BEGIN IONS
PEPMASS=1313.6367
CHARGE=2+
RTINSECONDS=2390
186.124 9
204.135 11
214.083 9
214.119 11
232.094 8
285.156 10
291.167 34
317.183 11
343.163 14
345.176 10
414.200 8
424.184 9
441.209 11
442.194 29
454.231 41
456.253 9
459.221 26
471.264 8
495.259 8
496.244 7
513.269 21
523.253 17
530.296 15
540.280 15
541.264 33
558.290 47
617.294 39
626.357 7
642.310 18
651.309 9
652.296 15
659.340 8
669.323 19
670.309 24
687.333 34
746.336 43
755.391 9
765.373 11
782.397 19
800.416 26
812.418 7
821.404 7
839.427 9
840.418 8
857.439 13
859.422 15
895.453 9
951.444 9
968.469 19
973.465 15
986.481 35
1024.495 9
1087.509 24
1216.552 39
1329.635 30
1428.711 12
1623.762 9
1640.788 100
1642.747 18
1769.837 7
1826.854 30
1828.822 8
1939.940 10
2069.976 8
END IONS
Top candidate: SSGLNVELGEPDVIENNIEYYSGK (confidence 0.99)
Calculated mass: 2625.2446 Da; Precursor mass error: +5.4 ppm; Cleavages seen: 19 of 23; Species: Methanococcus maripaludis; Stretches of unproven order: S1-G3, P11-D12, G23-K24
Fragment ions: 186.12 = y2-H2O; 204.14 = y2; 214.08 = b3-H2O; 214.12 = internal NV; 232.09 = b3; 285.16 = internal GLN; 291.17 = y3; 317.18 = a4; 343.16 = internal NVE; 345.18 = b4; 441.21 = b5-H2O; 442.19 = b5-NH3; 454.23 = y4; 459.22 = b5; 530.30 = a6; 540.28 = b6-H2O; 541.26 = b6-NH3; 558.29 = b6; 617.29 = y5; 659.34 = a7; 669.32 = b7-H2O; 670.31 = b7-NH3; 687.33 = b7; 746.34 = y6; 800.42 = b8; 839.43 = b9-H2O; 840.42 = b9-NH3; 857.44 = b9; 859.42 = y7; 968.47 = b10-H2O; 973.47 = y8; 986.48 = b10; 1087.51 = y9; 1216.55 = y10; 1329.64 = y11; 1428.71 = y12; 1623.76 = y14-NH3; 1640.79 = y14; 1769.84 = y15; 1826.85 = y16; 1939.94 = y17

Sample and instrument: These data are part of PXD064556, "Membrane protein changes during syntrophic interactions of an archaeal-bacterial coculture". The study covers Nitratidesulfovibrio vulgaris str. Hildenborough and Methanococcus maripaludis S2. Conditions of this sample: treatment: monoculture; material: whole cells; medium: CCMA medium, anaerobic, 37 °C; time: stationary phase. The enzyme used for digestion was trypsin. Tandem mass spectra were obtained on Orbitrap Exploris 480 by means of HCD fragmentation.